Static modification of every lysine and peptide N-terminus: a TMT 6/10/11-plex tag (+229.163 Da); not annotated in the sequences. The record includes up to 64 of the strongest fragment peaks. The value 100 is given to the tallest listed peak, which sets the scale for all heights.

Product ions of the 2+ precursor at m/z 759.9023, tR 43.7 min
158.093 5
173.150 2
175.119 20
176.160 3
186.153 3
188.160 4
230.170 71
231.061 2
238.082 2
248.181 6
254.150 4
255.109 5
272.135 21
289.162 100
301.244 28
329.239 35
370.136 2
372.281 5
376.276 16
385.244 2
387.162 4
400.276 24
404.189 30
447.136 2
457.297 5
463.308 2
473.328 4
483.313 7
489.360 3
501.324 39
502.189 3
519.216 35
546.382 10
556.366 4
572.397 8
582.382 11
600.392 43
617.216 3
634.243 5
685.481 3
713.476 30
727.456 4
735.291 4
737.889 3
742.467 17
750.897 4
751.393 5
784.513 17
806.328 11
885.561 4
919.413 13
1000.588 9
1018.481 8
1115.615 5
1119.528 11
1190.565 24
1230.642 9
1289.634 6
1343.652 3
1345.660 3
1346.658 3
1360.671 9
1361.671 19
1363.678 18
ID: VATVIATDDDNR
Confidence: 99%
Modifications: only the fixed ones
Calculated monoisotopic mass: 1517.7888 Da
Bonds covered: 11 of 11
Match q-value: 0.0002
Measured neutral mass: 1517.790 Da
Stretches of unproven order: none
Marked peaks:
158.093 5 y1-17
173.150 2 n/a
175.119 20 y1
176.160 3 n/a
186.153 3 n/a
188.160 4 n/a
230.170 71 cleaved tag
231.061 2 int DD
238.082 2 n/a
248.181 6 n/a
254.150 4 n/a
255.109 5 n/a
272.135 21 y2-17
289.162 100 y2
301.244 28 a1
329.239 35 b1
370.136 2 n/a
372.281 5 a2
376.276 16 n/a
385.244 2 int ATVI
387.162 4 y3-17
400.276 24 b2
404.189 30 y3
447.136 2 int TDDD
457.297 5 n/a
463.308 2 n/a
473.328 4 a3
483.313 7 b3-18
489.360 3 n/a
501.324 39 b3
502.189 3 y4-17
519.216 35 y4
546.382 10 n/a
556.366 4 n/a
572.397 8 a4
582.382 11 b4-18
600.392 43 b4
617.216 3 y5-17
634.243 5 y5
685.481 3 a5
713.476 30 b5
727.456 4 n/a
735.291 4 y6
737.889 3 n/a
742.467 17 n/a
750.897 4 precursor-18^2+
751.393 5 precursor-17^2+
784.513 17 b6
806.328 11 y7
885.561 4 b7
919.413 13 y8
1000.588 9 b8
1018.481 8 y9
1115.615 5 b9
1119.528 11 y10
1190.565 24 y11
1230.642 9 b10
1289.634 6 n/a
1343.652 3 n/a
1345.660 3 n/a
1346.658 3 n/a
1360.671 9 n/a
1361.671 19 n/a
1363.678 18 n/a

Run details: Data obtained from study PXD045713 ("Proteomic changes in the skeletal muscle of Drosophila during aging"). The analysed material came from Drosophila melanogaster. Experimental condition: run type: fraction series; strain: w1118; material: thorax (skeletal muscle), male; mixed conditions: age 1 week and 8 weeks; fraction: 13. The proteins had been digested by trypsin. Instrument = Orbitrap Fusion; fragmentation = HCD.